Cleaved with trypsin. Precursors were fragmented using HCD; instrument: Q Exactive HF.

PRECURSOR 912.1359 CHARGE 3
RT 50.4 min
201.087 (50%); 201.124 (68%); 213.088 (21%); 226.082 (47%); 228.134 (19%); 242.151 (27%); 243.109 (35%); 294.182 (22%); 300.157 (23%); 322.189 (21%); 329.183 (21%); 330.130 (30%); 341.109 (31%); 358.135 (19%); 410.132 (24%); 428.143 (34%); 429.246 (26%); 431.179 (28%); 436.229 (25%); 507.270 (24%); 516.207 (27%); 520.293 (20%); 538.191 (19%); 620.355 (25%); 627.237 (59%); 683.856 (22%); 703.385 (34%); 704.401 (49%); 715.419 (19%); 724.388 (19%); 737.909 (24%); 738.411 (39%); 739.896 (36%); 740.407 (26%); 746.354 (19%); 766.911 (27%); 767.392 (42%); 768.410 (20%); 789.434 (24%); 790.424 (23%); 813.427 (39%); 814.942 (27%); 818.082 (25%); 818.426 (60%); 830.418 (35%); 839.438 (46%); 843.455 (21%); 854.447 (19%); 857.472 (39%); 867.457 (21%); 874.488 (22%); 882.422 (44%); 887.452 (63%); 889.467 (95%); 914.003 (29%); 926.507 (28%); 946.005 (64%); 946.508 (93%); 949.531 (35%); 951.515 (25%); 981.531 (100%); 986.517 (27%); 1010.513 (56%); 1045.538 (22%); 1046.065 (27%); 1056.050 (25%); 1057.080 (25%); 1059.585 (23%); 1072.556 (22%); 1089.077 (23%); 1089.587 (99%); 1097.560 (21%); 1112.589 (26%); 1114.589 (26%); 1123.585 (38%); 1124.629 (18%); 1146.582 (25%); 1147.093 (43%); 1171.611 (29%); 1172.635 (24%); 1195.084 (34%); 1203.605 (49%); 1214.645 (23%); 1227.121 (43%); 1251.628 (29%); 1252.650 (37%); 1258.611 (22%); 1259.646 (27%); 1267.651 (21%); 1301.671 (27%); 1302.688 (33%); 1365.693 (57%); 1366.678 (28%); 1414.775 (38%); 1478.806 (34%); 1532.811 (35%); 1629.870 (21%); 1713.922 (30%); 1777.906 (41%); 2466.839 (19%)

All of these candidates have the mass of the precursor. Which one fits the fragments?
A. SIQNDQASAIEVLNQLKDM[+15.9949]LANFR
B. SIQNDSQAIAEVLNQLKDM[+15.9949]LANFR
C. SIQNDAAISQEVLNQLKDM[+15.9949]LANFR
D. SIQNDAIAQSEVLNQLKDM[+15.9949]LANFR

Answer: B

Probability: 0.99
Identified fragments:
201.124  b2
300.157  int(AEV)
322.189  y2
329.183  b3
358.135  int(QND)
436.229  y3
507.270  y4
620.355  y5
739.896  y12^2
767.392  y6
789.434  y13^2
857.472  y15-CH4SO^2
882.422  y7
889.467  y15^2
946.005  y16^2
946.508  y8-CH4SO
949.531  y17-CH4SO^2
981.531  y17^2
1010.513  y8
1045.538  y18^2
1057.080  y19-CH4SO^2
1089.077  y19^2
1114.589  y20-CH4SO^2
1123.585  y9
1146.582  y20^2
1147.093  y20^2 M+1
1171.611  y21-CH4SO^2
1195.084  y21-NH3^2
1203.605  y21^2
1251.628  y10
1258.611  y22-H2O^2
1267.651  y22^2
1365.693  y11
1414.775  y12-CH4SO
1478.806  y12
1713.922  y15-CH4SO
1777.906  y15